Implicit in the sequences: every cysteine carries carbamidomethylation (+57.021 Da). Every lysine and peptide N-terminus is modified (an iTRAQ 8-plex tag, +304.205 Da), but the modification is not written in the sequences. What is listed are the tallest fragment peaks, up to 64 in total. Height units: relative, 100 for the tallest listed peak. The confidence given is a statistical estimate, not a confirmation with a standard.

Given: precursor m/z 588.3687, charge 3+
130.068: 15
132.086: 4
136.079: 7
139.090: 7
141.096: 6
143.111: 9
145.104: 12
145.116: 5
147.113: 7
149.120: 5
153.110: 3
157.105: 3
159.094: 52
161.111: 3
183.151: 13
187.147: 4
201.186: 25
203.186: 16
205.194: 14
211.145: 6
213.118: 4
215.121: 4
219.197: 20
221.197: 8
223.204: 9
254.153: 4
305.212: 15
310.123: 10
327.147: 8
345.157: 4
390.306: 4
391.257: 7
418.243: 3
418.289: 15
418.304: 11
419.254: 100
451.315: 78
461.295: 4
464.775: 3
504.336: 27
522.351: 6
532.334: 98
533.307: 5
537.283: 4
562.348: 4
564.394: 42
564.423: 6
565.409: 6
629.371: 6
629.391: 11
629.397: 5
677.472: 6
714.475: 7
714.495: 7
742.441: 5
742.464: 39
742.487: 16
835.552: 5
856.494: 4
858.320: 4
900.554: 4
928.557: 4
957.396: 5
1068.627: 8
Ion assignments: 451.32 = y1 | 564.39 = y2 | 835.55 = y5 | 418.29 = y5(2+) | 419.25 = b1 | 532.33 = b2 | 629.39 = b3 | 742.49 = b4 | 928.56 = b5 | 1068.63 = b7-H2O | 391.26 = a1 | 504.34 = a2 | 714.48 = a4 | 900.55 = a5 | 211.15 = int(IP) | 345.16 = int(WGT) | 159.09 = Imm-W | 305.21 = cleaved tag
First choice: NIPIWGTLIK, almost certain, 99%
PTMs: only the fixed ones; Precursor error: -7.0 ppm; Intensity explained: 58%; Cleavages seen: 7 of 9; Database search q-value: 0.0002

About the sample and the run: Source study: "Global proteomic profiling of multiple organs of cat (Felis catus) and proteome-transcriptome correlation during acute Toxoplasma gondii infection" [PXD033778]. The sample is from Felis catus. Sample details: time: 7 days post-infection. Peptides were produced with trypsin as the protease. Instrument of acquisition: TripleTOF 5600.